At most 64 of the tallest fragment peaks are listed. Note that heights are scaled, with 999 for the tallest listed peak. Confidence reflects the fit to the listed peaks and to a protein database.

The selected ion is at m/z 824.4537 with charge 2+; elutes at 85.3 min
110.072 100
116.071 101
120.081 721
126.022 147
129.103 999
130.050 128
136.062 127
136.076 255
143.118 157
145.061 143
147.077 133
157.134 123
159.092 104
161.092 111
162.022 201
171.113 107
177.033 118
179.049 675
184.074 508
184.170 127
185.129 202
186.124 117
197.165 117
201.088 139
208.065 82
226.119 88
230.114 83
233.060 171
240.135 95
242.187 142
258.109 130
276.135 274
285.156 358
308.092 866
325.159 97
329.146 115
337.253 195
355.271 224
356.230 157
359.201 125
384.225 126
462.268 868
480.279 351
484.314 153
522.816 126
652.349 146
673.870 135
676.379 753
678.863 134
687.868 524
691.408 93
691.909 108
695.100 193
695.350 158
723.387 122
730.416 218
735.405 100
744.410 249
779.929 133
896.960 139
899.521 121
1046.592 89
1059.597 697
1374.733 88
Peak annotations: immonium F at 120.081, b12^2+ at 687.868, b13^2+ at 744.410, b3 at 355.271, y13-17^2+ at 695.350, b4 at 484.314, b11^2+ at 652.349, b2 at 242.187, b12-18^2+ at 678.863, b14^2+ at 779.929, b8 at 899.521, QEA internal at 329.146, y2 at 161.092, b13-18^2+ at 735.405, b9 at 1046.592, b12 at 1374.733
Best match: KLIESKEAFQEALAA
P(correct): 99%
Modifications: none
Elemental formula: C74H122N18O24
Explained intensity: 22%
Backbone bonds with an ion: 9 of 14
Protein: Thioredoxin (Txn, P10639)
Location: 3-17
Neutral mass: 1646.893 Da
Order not fixed by the main ion series: K1-L2, S5-A8, Q10-E11

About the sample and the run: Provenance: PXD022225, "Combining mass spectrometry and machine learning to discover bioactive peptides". Sample: Mus musculus. Peptidome map of seven metabolically active mouse tissues (liver, muscle, ileum, brain, pancreas, epididymal and subcutaneous fat) from four diabetes-research mouse groups: leptin receptor-deficient db/db versus db/+ on C57BL/KS, and C57BL/6J on low-fat versus high-fat diet, with 12 animals per group. The data were used to train a machine learning model that ranks candidate bioactive peptides, some of which were then tested for function. Enzyme: none (no digestion step). MS2 fragmentation method: HCD.